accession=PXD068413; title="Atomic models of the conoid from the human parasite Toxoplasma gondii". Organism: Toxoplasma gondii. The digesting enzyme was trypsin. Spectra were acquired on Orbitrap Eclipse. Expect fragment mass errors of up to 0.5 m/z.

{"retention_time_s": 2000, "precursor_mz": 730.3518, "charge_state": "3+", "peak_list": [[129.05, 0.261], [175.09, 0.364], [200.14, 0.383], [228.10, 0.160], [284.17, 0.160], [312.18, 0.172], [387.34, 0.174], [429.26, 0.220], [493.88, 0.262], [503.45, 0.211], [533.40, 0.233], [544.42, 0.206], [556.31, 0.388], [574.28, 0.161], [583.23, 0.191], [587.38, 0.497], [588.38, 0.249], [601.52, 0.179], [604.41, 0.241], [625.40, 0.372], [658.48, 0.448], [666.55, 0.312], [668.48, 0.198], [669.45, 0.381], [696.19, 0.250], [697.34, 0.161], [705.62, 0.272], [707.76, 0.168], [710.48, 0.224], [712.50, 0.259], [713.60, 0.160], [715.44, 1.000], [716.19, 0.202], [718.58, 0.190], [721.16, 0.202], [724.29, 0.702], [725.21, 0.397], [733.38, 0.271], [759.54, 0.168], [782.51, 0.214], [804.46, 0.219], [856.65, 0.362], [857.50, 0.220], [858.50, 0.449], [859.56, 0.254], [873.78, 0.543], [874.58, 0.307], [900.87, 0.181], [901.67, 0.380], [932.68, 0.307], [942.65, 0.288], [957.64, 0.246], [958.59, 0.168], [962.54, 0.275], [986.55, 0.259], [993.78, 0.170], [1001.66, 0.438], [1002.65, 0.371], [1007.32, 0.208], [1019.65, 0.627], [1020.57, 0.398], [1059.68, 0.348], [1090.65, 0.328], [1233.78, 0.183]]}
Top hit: GASKAENAQELAGGTAEAAAESR - high, 99%
Modified residues: none | Bonds covered: 13 of 22 | From protein: LETM1 family protein (TGME49_288400, S8EWP8) | Location: 641-663 | Species: Toxoplasma gondii | Precursor neutral mass: 2188.034 Da | Order not fixed by the main ion series: G1-A2, S3-E6, A8-Q9, G14-T15, A19-S22
Annotated peaks: 175.09: y1 | 533.40: y5 | 604.41: y6 | 733.38: y7 | 804.46: y8 | 962.54: y10 | 1019.65: y11 | 1090.65: y12 | 129.05: b2 | 544.42: b6 | 658.48: b7 | 429.26: b9^2+ | 986.55: b10 | 493.88: b10^2+ | 712.50: b8-NH3 | 387.34: a5 | 1020.57: y11 iso1